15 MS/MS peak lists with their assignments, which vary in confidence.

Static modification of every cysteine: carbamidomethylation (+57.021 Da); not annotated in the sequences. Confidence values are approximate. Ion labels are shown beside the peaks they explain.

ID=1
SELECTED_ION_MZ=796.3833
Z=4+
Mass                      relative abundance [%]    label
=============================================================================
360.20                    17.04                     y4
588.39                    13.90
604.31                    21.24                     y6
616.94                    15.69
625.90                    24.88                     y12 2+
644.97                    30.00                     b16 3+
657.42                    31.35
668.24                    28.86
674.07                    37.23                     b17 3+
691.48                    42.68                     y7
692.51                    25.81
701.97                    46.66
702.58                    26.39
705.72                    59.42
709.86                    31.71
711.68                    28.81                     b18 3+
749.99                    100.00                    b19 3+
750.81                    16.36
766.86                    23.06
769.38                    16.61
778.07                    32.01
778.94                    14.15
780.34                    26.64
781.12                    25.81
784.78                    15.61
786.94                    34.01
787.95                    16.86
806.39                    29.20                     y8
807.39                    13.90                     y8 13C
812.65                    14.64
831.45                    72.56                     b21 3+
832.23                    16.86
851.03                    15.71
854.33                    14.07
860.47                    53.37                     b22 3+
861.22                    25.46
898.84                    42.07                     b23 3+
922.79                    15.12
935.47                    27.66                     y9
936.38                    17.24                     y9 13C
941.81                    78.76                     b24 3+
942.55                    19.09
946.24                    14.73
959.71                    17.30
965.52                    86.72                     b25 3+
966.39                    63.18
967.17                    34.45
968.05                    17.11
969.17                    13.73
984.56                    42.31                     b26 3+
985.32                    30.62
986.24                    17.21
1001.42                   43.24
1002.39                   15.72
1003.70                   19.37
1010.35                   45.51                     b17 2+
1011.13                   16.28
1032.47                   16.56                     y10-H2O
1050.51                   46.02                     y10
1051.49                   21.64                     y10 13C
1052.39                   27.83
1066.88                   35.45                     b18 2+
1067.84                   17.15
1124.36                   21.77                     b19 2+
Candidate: FVETYHKWTKPSVTNISLDEDSDEAGGR at M+1
Assignment confidence: fairly high, 90%

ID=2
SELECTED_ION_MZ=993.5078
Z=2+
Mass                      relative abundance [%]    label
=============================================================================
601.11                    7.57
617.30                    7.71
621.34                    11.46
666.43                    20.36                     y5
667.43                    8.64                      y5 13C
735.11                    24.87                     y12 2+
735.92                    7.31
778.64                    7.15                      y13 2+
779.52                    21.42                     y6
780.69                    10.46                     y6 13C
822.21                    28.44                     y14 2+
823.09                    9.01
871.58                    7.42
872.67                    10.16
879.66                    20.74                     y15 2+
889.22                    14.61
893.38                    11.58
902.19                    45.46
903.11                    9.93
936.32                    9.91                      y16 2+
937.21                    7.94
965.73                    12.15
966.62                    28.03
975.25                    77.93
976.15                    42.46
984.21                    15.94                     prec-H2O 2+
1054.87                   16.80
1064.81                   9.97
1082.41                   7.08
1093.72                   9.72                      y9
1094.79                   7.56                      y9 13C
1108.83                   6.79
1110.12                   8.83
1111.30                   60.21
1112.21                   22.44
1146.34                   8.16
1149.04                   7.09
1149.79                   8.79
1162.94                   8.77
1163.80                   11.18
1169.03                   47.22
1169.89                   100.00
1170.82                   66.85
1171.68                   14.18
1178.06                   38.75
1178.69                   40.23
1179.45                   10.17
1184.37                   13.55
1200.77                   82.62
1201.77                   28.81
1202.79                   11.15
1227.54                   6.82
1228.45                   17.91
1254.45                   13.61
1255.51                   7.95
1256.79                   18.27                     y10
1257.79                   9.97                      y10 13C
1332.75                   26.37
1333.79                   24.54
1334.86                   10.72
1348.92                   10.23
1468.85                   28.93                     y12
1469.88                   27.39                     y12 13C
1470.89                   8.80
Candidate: NLDSSPDYTNVIHQLLR at M+1
Assignment confidence: fairly high, 95%

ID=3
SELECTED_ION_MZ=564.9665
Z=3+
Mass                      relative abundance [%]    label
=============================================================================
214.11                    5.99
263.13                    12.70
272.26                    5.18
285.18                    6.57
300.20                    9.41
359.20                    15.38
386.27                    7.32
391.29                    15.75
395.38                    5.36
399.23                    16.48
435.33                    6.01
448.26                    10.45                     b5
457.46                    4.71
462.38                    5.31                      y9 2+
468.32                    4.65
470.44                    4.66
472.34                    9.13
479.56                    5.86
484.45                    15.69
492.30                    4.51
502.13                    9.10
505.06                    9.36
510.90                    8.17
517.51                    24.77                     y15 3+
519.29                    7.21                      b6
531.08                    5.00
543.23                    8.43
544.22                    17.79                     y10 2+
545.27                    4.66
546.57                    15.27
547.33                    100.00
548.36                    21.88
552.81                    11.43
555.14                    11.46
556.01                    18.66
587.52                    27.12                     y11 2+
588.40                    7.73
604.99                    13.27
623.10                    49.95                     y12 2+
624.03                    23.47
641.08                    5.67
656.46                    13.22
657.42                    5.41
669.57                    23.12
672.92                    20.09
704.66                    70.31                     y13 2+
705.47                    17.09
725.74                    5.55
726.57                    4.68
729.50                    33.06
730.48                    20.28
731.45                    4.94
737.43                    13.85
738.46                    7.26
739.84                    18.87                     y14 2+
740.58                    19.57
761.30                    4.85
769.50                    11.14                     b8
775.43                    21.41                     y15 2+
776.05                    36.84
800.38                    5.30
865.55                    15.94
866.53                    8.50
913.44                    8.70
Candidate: AAAAYASYVLHLSAAGR at M+1
Assignment confidence: high, 99%

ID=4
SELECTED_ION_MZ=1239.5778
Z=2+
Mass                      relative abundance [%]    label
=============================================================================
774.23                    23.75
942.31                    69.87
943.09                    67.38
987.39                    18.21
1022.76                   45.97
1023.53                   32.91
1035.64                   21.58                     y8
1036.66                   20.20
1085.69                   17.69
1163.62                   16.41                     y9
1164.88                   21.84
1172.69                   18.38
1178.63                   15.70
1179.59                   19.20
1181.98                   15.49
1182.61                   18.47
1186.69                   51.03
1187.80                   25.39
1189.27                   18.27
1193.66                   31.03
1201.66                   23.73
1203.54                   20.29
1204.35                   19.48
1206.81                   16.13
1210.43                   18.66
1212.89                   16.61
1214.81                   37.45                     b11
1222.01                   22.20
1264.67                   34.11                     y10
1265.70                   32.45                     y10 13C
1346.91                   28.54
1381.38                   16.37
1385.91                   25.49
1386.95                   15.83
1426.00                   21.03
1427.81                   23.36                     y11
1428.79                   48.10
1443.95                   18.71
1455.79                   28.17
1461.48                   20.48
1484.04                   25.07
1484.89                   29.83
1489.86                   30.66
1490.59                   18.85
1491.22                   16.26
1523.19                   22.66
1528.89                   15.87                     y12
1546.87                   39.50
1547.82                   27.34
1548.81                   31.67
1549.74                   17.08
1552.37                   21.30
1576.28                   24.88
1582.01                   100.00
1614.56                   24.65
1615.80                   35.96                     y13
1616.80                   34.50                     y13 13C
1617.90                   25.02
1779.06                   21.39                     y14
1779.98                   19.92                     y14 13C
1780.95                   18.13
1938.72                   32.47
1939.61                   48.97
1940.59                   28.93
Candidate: AQTAQAQ(deam)YSTYTQEQVDEIFR
Assignment confidence: very low, 25%
Alternative assignments: AQTAQ(deam)AQYSTYTQEQVDEIFR [very low, 20%]; AQ(deam)TAQAQYSTYTQEQVDEIFR [very low, 15%]
Same sequence; the site is what is uncertain.

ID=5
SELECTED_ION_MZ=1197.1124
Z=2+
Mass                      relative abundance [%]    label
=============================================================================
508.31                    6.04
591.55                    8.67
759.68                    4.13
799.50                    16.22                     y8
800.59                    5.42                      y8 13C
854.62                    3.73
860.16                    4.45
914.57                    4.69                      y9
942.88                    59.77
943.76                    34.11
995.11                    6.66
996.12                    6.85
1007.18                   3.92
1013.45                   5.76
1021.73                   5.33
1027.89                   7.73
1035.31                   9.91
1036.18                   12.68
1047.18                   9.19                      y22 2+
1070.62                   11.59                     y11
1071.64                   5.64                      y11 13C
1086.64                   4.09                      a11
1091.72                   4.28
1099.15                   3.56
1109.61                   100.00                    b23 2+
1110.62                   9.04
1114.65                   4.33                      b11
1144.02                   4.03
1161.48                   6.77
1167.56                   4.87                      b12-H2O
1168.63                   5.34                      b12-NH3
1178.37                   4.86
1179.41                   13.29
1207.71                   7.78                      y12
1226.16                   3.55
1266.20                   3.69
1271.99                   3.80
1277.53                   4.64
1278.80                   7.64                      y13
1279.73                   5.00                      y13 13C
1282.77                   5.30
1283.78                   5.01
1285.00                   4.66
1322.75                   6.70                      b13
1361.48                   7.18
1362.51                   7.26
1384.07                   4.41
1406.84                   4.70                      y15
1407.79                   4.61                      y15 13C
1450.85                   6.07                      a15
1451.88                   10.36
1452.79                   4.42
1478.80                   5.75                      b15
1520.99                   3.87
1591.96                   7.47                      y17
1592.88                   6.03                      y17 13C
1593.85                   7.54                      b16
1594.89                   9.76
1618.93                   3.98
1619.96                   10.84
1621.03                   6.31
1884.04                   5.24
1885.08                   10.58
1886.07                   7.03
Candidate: WLATLTDANGAAHGVDAGSLQPAR at M+1
Assignment confidence: fairly high, 90%

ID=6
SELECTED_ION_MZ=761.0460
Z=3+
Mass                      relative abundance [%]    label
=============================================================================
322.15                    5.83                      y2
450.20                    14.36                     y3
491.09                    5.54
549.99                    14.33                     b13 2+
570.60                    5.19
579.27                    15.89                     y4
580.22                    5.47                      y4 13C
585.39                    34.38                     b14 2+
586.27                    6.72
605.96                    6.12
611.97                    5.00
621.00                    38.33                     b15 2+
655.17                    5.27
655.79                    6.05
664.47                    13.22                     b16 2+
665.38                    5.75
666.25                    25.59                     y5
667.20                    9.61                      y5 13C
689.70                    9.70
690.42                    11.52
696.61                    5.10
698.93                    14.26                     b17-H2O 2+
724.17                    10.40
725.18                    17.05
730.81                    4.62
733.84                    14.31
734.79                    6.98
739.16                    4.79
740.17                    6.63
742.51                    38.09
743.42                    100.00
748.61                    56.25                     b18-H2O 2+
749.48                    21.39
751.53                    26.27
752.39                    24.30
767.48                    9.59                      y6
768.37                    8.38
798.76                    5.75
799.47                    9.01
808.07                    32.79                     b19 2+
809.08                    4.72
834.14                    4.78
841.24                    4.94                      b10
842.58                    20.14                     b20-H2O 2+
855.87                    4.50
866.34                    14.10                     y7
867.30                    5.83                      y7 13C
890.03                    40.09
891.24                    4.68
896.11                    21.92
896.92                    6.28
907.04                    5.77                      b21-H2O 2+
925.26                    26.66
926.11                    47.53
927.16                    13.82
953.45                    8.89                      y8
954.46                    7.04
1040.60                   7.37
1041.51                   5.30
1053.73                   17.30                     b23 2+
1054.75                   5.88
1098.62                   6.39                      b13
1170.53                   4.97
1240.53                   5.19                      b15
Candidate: QNGITAGGAASAVAASSVTSEQFR at M+1
Assignment confidence: high, 99%

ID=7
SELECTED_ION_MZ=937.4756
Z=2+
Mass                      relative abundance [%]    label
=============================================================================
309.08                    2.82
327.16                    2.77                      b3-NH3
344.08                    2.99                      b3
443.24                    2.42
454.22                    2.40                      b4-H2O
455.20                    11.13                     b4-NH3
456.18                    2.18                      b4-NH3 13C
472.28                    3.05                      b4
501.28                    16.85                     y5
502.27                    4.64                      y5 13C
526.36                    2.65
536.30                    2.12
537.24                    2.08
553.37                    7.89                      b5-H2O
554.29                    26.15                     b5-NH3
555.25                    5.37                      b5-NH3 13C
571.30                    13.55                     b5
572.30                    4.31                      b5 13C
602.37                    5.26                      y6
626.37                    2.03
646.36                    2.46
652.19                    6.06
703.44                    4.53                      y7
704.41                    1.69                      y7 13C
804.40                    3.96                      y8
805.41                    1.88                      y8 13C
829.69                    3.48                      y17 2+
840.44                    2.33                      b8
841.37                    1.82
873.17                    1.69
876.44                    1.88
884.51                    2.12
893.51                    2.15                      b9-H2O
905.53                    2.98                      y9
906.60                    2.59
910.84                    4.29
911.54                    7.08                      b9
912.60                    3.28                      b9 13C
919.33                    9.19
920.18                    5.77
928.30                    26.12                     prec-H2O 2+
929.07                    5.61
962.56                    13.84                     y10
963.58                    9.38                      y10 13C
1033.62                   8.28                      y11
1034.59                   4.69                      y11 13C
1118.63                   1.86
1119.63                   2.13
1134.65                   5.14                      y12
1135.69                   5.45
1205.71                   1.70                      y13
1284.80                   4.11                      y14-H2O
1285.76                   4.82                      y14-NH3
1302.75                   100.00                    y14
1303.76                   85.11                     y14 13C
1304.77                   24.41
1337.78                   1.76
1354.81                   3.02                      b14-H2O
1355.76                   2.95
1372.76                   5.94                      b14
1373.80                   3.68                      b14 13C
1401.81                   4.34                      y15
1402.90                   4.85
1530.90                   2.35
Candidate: QSQQVPATAGTTTTPATGR at M+1
Assignment confidence: high, 99%

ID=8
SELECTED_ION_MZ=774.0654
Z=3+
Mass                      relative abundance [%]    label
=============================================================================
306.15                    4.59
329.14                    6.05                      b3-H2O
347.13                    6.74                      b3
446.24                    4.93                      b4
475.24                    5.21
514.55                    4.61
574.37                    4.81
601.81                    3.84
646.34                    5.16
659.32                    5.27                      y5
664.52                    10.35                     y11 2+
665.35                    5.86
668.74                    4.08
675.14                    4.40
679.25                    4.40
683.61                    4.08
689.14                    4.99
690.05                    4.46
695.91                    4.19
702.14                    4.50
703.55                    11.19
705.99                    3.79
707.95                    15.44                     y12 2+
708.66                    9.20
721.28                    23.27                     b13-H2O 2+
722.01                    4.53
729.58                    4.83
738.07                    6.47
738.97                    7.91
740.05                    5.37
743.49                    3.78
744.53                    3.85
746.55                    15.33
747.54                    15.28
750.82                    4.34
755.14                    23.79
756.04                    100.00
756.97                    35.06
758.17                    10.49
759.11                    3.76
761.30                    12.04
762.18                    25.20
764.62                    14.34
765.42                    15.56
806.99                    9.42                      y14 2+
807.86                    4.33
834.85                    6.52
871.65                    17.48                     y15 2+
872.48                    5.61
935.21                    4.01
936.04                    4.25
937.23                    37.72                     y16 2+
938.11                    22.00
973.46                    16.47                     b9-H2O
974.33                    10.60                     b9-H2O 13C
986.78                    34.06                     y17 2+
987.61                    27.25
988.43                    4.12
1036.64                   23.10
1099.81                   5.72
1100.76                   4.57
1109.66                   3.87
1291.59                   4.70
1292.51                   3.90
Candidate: CSVVMEVVSPEELTVYHVLK at M+2
Assignment confidence: fairly high, 90%

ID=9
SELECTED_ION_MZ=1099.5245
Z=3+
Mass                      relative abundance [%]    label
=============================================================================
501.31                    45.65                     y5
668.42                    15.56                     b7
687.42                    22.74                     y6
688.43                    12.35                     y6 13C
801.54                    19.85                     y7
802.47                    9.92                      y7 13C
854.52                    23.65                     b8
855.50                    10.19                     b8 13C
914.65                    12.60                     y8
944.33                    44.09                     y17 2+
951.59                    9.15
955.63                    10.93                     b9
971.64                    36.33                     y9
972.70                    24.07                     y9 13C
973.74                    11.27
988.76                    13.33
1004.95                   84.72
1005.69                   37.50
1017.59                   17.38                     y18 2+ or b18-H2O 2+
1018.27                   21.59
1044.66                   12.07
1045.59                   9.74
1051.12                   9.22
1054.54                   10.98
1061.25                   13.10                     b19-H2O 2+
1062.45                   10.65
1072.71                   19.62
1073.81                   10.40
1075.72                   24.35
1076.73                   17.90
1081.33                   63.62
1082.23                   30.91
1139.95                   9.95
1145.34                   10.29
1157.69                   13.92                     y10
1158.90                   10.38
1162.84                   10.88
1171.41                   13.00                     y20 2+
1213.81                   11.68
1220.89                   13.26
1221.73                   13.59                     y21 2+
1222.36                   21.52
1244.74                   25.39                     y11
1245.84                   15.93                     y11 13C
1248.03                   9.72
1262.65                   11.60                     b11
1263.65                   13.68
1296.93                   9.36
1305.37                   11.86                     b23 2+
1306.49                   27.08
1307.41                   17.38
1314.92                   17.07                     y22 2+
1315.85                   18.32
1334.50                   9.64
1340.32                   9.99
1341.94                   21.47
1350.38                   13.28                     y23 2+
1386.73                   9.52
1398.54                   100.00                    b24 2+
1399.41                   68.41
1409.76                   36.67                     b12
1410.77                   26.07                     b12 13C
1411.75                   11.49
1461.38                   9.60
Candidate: LSDPALAWTCFFPEDTSISWGLNWPGTAR at M+1
Assignment confidence: fairly high, 90%

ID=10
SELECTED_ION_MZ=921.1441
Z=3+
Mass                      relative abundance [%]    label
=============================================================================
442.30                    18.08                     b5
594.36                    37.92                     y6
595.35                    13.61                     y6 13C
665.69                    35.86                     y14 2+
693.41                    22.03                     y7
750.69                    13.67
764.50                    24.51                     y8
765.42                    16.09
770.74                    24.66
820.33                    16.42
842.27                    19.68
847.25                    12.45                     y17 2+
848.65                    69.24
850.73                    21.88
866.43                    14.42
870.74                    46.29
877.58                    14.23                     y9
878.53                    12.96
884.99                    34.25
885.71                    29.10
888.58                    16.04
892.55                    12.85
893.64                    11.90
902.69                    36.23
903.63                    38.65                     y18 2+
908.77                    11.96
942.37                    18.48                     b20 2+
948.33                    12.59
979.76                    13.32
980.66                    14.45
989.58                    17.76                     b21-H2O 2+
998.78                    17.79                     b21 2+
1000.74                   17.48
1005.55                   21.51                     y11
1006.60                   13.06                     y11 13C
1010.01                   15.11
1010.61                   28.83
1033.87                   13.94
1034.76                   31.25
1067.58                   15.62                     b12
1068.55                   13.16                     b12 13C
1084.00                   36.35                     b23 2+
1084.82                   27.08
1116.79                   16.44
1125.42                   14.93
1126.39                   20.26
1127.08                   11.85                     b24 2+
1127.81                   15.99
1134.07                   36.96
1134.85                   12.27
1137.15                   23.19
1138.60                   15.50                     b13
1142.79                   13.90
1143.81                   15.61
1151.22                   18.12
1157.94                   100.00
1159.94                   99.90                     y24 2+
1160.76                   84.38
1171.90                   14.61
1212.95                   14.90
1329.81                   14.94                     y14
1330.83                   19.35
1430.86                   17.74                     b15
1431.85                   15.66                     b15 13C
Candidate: ASIGIPGTADALAYEPVQGAIAVSTSDGK at M+2
Assignment confidence: fairly high, 85%

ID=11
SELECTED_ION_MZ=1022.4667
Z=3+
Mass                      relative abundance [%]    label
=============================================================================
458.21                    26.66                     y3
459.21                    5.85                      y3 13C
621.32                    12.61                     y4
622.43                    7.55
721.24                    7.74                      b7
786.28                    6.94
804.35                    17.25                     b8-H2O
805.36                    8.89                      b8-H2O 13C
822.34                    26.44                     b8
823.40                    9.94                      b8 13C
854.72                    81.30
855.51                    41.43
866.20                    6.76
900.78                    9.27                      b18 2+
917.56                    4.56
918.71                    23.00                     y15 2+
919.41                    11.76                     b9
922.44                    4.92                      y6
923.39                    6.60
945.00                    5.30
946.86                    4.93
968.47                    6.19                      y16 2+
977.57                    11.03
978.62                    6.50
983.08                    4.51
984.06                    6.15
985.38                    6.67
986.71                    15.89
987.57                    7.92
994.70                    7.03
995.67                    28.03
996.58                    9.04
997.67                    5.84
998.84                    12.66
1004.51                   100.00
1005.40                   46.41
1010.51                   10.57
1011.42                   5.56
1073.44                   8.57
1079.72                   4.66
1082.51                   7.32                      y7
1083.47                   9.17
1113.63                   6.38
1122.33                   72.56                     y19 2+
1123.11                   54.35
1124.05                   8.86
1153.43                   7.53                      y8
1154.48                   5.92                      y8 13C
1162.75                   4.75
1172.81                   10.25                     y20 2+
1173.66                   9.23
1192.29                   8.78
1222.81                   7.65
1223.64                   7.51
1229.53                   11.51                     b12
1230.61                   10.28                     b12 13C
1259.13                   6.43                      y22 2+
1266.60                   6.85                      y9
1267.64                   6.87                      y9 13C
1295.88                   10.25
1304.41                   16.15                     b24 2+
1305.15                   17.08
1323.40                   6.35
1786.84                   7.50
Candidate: TDTACTATPPNVPATSN(deam)VLACDWYPWR
Assignment confidence: medium, 70%
Alternative assignments: TDTACTATPPN(deam)VPATSNVLACDWYPWR [very low, 5%]
Same sequence; the site is what is uncertain.

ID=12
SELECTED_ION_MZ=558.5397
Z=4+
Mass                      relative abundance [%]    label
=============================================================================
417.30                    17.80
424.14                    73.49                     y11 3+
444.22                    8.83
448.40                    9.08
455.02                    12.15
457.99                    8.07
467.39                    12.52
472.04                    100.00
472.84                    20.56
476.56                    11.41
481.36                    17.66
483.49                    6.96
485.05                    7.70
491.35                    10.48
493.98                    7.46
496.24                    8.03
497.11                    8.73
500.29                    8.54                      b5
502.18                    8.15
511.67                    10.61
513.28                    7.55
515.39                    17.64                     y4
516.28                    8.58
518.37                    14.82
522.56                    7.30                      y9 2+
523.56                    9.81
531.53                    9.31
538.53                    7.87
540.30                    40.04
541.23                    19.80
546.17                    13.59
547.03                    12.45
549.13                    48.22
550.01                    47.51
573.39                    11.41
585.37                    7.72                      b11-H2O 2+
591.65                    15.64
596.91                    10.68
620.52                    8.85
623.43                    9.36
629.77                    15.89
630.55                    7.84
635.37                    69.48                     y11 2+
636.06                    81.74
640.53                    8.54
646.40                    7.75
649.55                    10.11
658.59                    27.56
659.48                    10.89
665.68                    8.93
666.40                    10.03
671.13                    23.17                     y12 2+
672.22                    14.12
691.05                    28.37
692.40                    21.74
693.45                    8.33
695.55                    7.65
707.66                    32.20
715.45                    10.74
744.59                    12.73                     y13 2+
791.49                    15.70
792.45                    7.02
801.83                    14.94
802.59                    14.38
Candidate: CPNAGKDFAPEEISAQVLRK at M+1
Assignment confidence: high, 98%

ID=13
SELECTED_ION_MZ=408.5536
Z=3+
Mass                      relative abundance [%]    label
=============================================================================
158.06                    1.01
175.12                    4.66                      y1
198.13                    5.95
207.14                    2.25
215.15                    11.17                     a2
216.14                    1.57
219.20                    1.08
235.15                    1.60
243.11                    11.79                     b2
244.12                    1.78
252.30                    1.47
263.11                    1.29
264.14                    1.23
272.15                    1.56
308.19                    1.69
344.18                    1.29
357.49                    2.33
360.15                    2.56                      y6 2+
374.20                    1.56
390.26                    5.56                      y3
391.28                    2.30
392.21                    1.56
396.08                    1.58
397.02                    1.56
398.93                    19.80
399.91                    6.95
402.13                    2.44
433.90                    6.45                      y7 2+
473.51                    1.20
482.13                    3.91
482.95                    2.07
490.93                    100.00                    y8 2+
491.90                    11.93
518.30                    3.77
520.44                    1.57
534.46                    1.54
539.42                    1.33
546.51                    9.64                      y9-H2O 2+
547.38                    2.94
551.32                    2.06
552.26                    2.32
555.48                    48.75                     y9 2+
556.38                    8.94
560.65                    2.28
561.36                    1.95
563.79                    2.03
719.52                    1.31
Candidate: IENFSEISKR at M+1
Assignment confidence: high, 99%

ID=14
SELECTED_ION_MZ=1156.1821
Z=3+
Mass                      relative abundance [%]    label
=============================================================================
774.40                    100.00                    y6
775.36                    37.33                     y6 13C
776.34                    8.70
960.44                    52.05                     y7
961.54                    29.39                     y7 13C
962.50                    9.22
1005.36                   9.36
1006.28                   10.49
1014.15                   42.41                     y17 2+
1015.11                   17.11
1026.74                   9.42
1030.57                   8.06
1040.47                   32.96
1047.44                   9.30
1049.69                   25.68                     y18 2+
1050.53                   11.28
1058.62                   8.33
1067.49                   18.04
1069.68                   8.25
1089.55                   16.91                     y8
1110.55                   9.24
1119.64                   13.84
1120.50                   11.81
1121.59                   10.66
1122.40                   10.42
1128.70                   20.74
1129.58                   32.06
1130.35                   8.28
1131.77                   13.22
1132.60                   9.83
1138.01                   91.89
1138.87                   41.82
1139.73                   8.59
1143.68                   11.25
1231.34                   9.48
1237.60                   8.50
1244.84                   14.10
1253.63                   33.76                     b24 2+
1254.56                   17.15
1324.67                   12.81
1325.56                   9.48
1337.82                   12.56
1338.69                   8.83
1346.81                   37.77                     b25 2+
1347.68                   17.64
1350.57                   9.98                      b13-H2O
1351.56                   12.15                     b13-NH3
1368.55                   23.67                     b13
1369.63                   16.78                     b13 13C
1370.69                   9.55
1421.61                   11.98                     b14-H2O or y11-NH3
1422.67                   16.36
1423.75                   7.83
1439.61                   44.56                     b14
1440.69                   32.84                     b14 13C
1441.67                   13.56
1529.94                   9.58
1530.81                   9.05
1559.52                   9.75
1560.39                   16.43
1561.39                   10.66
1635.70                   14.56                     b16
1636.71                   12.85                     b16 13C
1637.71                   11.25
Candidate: LGGSQLM(ox)EDGNSYAPVFASSDSFEWPTWQSR at M+1
Assignment confidence: low, 60%

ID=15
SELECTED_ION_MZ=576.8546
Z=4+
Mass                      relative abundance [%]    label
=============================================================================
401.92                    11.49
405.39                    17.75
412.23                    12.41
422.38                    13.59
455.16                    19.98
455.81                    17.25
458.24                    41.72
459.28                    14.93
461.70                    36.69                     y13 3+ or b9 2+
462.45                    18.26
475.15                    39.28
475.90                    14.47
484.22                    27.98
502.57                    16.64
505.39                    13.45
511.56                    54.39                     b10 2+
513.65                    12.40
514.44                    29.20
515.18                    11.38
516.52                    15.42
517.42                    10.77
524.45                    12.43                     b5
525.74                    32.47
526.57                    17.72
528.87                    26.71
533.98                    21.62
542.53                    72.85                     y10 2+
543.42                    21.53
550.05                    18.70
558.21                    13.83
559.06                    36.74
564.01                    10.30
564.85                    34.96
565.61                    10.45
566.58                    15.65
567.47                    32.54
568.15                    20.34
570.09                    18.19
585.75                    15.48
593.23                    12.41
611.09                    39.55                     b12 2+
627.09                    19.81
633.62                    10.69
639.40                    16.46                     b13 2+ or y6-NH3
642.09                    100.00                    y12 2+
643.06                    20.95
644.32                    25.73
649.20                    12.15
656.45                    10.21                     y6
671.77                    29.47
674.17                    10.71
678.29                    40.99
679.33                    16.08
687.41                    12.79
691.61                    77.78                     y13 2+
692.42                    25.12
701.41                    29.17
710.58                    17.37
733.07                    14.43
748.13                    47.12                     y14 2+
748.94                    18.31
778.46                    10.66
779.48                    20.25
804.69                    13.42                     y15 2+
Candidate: KKGPIATLLVQAGTLRPGDIVR at M+1
Assignment confidence: high, 99%

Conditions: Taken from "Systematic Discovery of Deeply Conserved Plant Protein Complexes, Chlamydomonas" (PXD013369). The sample analysed here came from Chlamydomonas reinhardtii. Co-fractionation mass spectrometry (CF-MS) of Chlamydomonas reinhardtii native protein extracts, used to find conserved plant protein complexes. Whole-organism extract of strain UTEX 90 was separated by size exclusion and by ion exchange chromatography. An attempted nuclear extract of the cell-wall-less strain UTEX 2337 was separated by size exclusion. Each fraction was analysed by LC-MS/MS. Protease for the digest: trypsin. Fragment tolerance: 0.5 m/z.